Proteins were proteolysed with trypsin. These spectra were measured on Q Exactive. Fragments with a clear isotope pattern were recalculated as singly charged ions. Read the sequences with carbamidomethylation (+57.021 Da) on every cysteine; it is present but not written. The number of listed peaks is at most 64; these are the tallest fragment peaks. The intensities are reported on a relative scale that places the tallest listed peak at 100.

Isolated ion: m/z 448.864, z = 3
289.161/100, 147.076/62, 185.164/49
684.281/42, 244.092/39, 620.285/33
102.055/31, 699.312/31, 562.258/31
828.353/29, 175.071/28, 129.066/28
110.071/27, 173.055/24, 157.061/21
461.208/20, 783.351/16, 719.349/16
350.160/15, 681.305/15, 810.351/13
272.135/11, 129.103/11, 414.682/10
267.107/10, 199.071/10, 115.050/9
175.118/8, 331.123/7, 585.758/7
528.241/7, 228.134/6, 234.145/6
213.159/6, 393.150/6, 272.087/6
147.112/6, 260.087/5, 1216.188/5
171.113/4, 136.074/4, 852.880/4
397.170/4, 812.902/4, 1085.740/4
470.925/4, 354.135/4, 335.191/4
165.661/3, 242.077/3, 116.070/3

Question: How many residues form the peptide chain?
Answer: Length: 13 residues.

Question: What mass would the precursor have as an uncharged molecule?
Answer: 1343.570 Da, calculated as (m/z − 1.00728) × 3.

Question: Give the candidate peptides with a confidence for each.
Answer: {"SSDGAVEHTGDNR": "99%"}

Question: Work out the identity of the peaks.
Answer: 175.118 is y1, 289.161 is y2, 461.208 is y4, 562.258 is y5, 699.312 is y6, 350.160 is y6^2+, 828.353 is y7, 414.682 is y7^2+, 528.241 is y10^2+, 585.758 is y11^2+, 175.071 is b2, 272.135 is y2-17, 681.305 is y6-18, 810.351 is y7-18, 157.061 is b2-18, 272.087 is b3-18, 147.076 is a2, 129.066 is internal-GA, 171.113 is internal-AV, 173.055 is internal-DG, 228.134 is internal-GAV, 242.077 is internal-SDG-18, 244.092 is internal-DGA, 260.087 is internal-SDG, 267.107 is internal-EH, 331.123 is internal-SDGA, 102.055 is Imm-E, 110.071 is Imm-H